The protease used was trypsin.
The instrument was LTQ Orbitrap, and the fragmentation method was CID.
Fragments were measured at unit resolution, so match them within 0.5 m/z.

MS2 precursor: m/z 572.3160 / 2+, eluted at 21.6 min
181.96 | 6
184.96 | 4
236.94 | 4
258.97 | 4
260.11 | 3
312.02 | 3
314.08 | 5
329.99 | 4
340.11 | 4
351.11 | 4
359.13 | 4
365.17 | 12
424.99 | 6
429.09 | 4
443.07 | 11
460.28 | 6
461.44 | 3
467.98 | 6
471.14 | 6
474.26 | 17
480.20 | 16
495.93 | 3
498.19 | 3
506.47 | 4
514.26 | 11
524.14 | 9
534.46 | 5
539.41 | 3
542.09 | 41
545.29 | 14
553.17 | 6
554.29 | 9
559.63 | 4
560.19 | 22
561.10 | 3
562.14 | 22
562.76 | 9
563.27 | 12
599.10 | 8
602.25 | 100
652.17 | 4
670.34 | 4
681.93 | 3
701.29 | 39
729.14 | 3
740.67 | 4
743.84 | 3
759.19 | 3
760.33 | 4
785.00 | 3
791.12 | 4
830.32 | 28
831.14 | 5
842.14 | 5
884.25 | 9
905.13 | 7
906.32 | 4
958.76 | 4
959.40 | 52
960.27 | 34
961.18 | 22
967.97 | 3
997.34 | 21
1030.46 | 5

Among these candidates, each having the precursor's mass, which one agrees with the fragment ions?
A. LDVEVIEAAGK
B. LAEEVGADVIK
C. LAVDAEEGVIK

Answer: B
Number of matched b and y ions: 2 for A, 20 for B and 11 for C.

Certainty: firm
Ion assignments:
602.25,y6
959.40,y9
542.09,b5
701.29,y7
960.27,y9 M+1
830.32,y8
997.34,b10
474.26,y4
480.20,y9²⁺
545.29,y5
514.26,a5
443.07,b4
884.25,b9
524.14,b5-H2O
599.10,b6
424.99,b4-H2O
831.14,y8 M+1
314.08,b3
1030.46,y10
670.34,b7
351.11,y7²⁺
184.96,b2
652.17,b7-H2O
359.13,y3